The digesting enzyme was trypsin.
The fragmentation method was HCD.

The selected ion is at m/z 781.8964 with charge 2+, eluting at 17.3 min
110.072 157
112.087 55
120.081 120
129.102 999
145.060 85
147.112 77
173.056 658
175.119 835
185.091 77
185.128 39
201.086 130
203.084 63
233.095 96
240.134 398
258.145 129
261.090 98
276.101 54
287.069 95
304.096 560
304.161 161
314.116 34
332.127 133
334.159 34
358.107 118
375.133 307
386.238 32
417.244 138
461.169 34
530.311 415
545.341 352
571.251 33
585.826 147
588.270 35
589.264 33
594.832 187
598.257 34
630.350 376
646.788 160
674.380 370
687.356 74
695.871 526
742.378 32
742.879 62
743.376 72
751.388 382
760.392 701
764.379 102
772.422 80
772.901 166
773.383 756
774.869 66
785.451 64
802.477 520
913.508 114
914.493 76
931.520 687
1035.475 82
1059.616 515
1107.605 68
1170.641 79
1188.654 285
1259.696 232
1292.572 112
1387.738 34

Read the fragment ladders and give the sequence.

Precursor: m/z 781.8964; charge: 2+; neutral mass: 1561.778 Da.

The y ions, taken from the C-terminus, build up from water plus a proton (19.018):
y1 175.119: +156.101 = R
y2 304.161: +129.042 = E
y3 417.244: +113.083 = L/I
y4 545.341: +128.097 = K
y5 674.380: +129.039 = E
y6 802.477: +128.097 = K
y7 931.520: +129.043 = E
y8 1059.616: +128.096 = K
y9 1188.654: +129.038 = E
y10 1259.696: +71.042 = A
The whole peptide (MH+) lies 303.09 above the last y ion, matching residues left unassigned

b ladder as read from the N-terminus, with a proton (1.007) as the base:
b 173.056: +172.049 = maybe D + G; order not shown
b 304.096: +131.040 = M
b 375.133: +71.037 = A

That gives (172.049 Da)MAEKEKEKLER; these steps do not settle the rest. L is written for L/I.

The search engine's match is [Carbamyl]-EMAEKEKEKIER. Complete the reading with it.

Gap 172.049 -> [Carbamyl]-E (172.048)
Its calculated mass is 1561.777 Da, and the precursor gives 1561.778.

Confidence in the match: 99%
Peak assignments:
112.09  imm. R-17
145.06  a1
173.06  b1
175.12  y1
201.09  internal-AE
203.08  internal-MA
240.13  internal-EK-18
258.15  internal-EK
276.10  a2
304.10  b2
304.16  y2
314.12  internal-MAE-18
332.13  internal-MAE
375.13  b3
386.24  internal-KEK
417.24  y3
530.31  y8^2+
545.34  y4
585.83  y9-18^2+
594.83  y9^2+
630.35  y10^2+
674.38  y5
687.36  y11-17^2+
695.87  y11^2+
773.38  parent-17^2+
785.45  y6-17
802.48  y6
913.51  y7-18
914.49  y7-17
931.52  y7
1059.62  y8
1170.64  y9-18
1188.65  y9
1259.70  y10